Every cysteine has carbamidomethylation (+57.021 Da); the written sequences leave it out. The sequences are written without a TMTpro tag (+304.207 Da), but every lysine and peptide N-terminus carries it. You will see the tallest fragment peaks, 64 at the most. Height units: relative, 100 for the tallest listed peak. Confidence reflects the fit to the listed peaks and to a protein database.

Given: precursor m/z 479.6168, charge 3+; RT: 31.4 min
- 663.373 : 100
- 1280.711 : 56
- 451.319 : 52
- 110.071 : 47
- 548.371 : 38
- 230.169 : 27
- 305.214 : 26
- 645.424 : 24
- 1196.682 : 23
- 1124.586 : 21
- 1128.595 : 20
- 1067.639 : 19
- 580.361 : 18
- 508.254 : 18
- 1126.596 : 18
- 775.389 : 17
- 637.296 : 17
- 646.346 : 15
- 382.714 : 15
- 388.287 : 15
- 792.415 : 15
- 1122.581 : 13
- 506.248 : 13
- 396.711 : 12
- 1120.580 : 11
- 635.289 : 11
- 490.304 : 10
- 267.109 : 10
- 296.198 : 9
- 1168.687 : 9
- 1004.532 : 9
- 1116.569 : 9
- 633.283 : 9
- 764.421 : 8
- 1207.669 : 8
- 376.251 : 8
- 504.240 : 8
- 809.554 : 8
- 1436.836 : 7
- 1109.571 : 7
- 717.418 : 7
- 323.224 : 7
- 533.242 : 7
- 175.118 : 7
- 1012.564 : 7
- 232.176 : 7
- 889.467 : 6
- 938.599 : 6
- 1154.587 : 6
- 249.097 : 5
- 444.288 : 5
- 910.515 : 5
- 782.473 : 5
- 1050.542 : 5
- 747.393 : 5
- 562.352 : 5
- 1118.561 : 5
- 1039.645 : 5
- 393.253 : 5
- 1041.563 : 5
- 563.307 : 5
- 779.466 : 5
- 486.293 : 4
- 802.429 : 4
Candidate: RSDEPPK
Probability correct: 90%
Molecular formula: C50[13C]14H107N13[15N]4O19; Explained intensity: 35%; Backbone bonds with an ion: 4 of 6; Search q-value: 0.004; Protein: Rho guanine nucleotide exchange factor 1 (Arhgef1, Q61210); Location: 252-258; Neutral mass: 1435.829 Da; Order not fixed by the main ion series: R1-D3
Annotated peaks: b3 = 663.373, y1 = 451.319, y2 = 548.371, whole tag = 305.214, y3 = 645.424, b4-NH3 = 775.389, b3-NH3 = 646.346, b4 = 792.415, b4 2+ = 396.711, a4 = 764.421, parent = 1436.836, b5 = 889.467

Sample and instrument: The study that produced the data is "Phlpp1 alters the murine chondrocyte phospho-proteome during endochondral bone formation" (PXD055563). Sample from Mus musculus. The sample: material: chondrocytes; extract: total protein (unenriched); fraction: 11. Peptides were generated by digestion with trypsin. Spectra from Orbitrap Fusion Lumos.